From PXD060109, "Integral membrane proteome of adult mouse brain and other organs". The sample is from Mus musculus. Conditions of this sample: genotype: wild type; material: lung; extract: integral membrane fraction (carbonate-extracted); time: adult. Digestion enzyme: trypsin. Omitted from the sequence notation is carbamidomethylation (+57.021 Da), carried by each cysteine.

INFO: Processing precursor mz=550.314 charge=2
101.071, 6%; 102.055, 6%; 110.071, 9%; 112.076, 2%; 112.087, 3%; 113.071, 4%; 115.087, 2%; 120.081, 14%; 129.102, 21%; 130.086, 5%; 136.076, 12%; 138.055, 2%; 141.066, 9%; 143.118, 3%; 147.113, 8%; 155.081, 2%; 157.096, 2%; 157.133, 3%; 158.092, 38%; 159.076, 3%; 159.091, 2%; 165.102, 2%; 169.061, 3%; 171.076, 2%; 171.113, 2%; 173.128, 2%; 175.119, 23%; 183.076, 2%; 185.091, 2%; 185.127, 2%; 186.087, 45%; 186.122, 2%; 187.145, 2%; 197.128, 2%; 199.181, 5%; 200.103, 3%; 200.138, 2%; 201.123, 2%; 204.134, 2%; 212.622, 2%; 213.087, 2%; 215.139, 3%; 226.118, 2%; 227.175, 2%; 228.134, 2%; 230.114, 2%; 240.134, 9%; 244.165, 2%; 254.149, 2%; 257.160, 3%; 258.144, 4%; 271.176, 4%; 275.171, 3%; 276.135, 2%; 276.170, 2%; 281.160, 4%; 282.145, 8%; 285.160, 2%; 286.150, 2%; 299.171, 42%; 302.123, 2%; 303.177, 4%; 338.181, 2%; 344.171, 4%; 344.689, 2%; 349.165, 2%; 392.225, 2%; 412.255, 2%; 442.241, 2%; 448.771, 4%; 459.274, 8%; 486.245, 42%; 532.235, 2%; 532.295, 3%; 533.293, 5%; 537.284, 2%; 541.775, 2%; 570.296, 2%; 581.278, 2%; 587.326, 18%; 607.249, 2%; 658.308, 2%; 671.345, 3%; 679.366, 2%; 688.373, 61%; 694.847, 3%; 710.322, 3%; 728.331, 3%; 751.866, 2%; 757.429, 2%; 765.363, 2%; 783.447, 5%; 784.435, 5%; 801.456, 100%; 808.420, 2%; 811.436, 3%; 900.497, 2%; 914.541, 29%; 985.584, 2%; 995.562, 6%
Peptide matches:
#1 NAILTQK[+27.9949]QR, 0.90
Mods: formylation on K7; Matched intensity: 62%; Cleavages seen: 7 of 8; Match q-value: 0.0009; Measured neutral mass: 1098.613 Da; Order taken from the database: Q6-K7
Annotation:
| m/z | ion |
|---|---|
| 175.12 | y1 +R |
| 303.18 | y2 +Q |
| 587.33 | y4 +QK[+27.9949] |
| 688.37 | y5 +T |
| 344.69 | y5²⁺ |
| 801.46 | y6 +L |
| 914.54 | y7 +I |
| 985.58 | y8 +A |
| 186.09 | b2 +NA |
| 299.17 | b3 +I |
| 412.26 | b4 +L |
| 286.15 | y2-NH3 |
| 442.24 | y3-NH3 |
| 570.30 | y4-NH3 |
| 671.35 | y5-NH3 |
| 783.45 | y6-H2O |
| 784.44 | y6-NH3 |
| 392.23 | y6-H2O²⁺ |
| 448.77 | y7-H2O²⁺ |
| 169.06 | b2-NH3 |
| 281.16 | b3-H2O |
| 282.15 | b3-NH3 |
| 158.09 | a2 |
| 271.18 | a3 |
| 157.13 | internal AI-CO |
| 185.13 | internal AI |
| 187.15 | internal LT-CO |
| 197.13 | internal LT-H2O |
| 199.18 | internal IL-CO |
| 215.14 | internal LT |
| 227.18 | internal IL |
| 230.11 | internal TQ |
| 101.07 | immonium Q |
| 112.09 | immonium R-NH3 |